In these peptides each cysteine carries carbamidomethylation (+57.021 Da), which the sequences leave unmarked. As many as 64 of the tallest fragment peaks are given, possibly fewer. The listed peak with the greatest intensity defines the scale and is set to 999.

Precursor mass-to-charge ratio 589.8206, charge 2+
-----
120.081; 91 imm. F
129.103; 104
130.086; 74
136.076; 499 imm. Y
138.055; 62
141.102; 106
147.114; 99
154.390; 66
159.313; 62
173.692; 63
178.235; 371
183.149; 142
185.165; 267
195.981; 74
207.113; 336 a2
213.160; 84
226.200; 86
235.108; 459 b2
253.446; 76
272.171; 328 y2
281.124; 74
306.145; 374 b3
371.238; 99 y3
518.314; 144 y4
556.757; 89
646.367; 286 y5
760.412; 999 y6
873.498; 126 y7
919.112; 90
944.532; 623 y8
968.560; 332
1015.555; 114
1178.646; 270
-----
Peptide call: YAAINQFVPR (prob. 60%) or YAALNQFVPR (prob. 40%)
Observed mass: 1177.627 Da

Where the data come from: Species listed for the study: Spodoptera frugiperda and Trichoplusia ni. Sample conditions: strain: High Five; material: cells; extract: tryptic peptides, high pH reversed-phase prefractionated; method: MaxQuant Andromeda peak list, HCD FTMS. Digestion: trypsin. Fragment peaks have been charge-reduced to 1+ wherever their charge could be determined.